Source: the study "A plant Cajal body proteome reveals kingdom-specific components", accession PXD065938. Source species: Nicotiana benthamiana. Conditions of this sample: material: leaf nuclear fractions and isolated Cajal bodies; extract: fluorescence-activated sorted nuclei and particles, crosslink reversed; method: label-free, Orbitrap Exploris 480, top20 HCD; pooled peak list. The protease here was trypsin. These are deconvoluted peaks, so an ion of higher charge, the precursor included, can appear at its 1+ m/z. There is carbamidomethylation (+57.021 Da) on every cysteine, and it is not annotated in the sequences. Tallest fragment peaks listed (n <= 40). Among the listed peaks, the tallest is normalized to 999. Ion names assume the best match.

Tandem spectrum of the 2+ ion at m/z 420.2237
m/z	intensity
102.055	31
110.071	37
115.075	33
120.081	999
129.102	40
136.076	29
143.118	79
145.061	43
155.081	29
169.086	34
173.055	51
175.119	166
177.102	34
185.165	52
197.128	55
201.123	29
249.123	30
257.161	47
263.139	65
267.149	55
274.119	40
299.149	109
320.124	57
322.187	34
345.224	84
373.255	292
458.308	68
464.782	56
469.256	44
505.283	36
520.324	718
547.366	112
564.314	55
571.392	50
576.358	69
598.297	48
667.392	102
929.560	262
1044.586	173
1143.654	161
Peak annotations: immonium F at 120.081; y4 at 520.324; y3 at 373.255; y1 at 175.119; y5 at 667.392; b3 at 320.124; b2 at 173.055; y2-17 at 257.161; a2 at 145.061
Interpretation: DGFFVVR
Match probability: 0.90
Modifications: none
Formula: C40H58N10O10
Explained intensity: 55%
Backbone bonds with an ion: 4 of 6
Neutral mass: 838.433 Da
Stretches of unproven order: D1-G2